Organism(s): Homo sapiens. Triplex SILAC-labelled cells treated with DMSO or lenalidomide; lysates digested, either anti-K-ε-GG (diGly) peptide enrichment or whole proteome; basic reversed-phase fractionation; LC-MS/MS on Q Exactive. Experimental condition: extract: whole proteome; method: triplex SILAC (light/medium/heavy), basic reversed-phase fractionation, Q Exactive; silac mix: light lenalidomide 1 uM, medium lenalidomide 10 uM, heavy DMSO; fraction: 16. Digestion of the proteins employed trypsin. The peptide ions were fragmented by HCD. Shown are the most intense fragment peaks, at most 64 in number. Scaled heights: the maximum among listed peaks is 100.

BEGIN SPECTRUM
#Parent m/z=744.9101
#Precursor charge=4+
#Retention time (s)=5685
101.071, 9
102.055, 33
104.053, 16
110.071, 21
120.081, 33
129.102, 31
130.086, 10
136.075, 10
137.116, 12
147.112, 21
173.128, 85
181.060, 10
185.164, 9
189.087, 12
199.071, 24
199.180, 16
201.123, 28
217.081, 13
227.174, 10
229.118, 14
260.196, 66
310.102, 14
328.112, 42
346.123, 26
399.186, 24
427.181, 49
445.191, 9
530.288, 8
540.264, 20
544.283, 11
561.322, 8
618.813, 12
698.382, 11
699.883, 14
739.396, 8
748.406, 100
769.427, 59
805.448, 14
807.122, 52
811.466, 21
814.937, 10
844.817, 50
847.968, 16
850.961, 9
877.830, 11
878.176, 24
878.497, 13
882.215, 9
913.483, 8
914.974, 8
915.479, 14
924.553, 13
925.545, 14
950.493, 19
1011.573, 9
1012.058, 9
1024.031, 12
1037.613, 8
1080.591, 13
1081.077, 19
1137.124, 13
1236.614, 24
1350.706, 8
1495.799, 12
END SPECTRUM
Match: ESEVLIGNLGDKLIPPQDILRDVSDLK (prob. 90%)
Modified residues: none
Theoretical neutral mass: 2975.6179 Da
Matched intensity: 57%
Source protein: Exocyst complex component 4 (EXOC4, Q96A65)
Organism: Homo sapiens
Neutral mass: 2975.611 Da
Ions assigned: 748.41 -> y13++, 260.20 -> y2, 769.43 -> y21+++, 807.12 -> y22+++, 844.82 -> y23+++, 427.18 -> b4-H2O, 328.11 -> b3-H2O, 102.06 -> a1, 129.10 -> y1-H2O, 201.12 -> int(EV-CO), 346.12 -> b3, 199.07 -> b2-H2O, 147.11 -> y1, 540.26 -> b5-H2O, 199.18 -> int(LI-CO), 229.12 -> int(EV), 699.88 -> y12++, 925.55 -> y16++, 217.08 -> b2, 1495.80 -> y13, 189.09 -> a2, 877.83 -> y24+++, 227.17 -> int(LI), 130.09 -> y1-NH3, 101.07 -> immonium Q, 445.19 -> b4, 739.40 -> y13-H2O++, 561.32 -> y5